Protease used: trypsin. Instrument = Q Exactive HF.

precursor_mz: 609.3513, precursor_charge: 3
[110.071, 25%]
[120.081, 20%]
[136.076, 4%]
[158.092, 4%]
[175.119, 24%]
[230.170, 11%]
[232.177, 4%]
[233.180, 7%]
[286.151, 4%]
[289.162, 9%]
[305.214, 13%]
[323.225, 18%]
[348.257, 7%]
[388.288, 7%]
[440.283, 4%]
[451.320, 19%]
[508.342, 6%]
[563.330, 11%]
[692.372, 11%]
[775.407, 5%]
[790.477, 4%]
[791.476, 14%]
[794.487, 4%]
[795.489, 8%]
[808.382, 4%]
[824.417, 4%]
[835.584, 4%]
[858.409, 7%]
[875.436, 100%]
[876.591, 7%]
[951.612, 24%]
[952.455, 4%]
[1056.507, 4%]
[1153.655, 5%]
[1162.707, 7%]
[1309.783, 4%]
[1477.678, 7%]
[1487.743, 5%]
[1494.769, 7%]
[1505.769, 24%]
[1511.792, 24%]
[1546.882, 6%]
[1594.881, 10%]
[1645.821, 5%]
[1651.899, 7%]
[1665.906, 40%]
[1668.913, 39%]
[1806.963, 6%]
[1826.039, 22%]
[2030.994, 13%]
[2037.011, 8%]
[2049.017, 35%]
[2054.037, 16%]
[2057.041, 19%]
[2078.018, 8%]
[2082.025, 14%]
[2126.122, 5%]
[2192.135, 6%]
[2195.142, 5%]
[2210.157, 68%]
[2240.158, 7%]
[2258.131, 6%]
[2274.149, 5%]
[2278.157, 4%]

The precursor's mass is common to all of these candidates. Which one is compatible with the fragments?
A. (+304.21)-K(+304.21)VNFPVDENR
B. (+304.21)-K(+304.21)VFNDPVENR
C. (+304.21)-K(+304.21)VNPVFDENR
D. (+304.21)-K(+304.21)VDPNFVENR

Answer: D
Looking at matched b and y ions, we get 3 for A, 4 for B, 3 for C and 6 for D.

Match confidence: 99%
Fragment annotation: 120.08 is imm. F, 158.09 is y1-NH3, 175.12 is y1, 289.16 is y2, 305.21 is tag ion, 858.41 is y7-NH3, 875.44 is y7, 951.61 is b3, 1162.71 is b5, 1309.78 is b6, 1826.04 is p